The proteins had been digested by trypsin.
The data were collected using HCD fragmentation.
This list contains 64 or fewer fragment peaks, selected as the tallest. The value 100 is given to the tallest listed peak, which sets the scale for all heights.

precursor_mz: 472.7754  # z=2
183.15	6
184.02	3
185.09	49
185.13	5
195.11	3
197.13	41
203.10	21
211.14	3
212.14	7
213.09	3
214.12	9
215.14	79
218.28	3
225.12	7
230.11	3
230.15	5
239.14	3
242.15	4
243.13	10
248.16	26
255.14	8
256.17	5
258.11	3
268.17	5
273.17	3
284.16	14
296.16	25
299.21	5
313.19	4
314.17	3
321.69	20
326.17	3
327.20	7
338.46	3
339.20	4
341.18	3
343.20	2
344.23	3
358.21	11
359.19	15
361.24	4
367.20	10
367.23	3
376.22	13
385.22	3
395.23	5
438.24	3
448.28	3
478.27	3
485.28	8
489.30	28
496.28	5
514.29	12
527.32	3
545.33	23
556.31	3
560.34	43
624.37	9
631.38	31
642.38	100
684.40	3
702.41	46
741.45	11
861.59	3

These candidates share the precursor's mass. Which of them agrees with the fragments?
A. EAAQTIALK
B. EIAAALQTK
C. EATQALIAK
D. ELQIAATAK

B
Matched b and y fragment ions: 0 for A, 8 for B, 0 for C and 2 for D.

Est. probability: 0.99
Fragment ions: IA internal = 185.13, AAA internal = 214.12, a2 = 215.14, b2-H2O = 225.12, QT internal = 230.11, y2-H2O = 230.15, LQ internal = 242.15, b2 = 243.13, y2 = 248.16, IAA internal = 256.17, b3-H2O = 296.16, ALQ internal = 313.19, b3 = 314.17, IAAA internal = 327.20, y7-NH3++ = 343.20, y3-H2O = 358.21, y3-NH3 = 359.19, b4-H2O = 367.20, y3 = 376.22, b5-H2O = 438.24, y4 = 489.30, y5 = 560.34, y6 = 631.38, y7-H2O = 684.40, y7 = 702.41
Further peaks fit a co-eluting peptide: TTVPPSLTK [z=2] - b2 = 203.10, y3 = 361.24, y4 = 448.28, b5 = 496.28, y5 = 545.33, y6 = 642.38, y7 = 741.45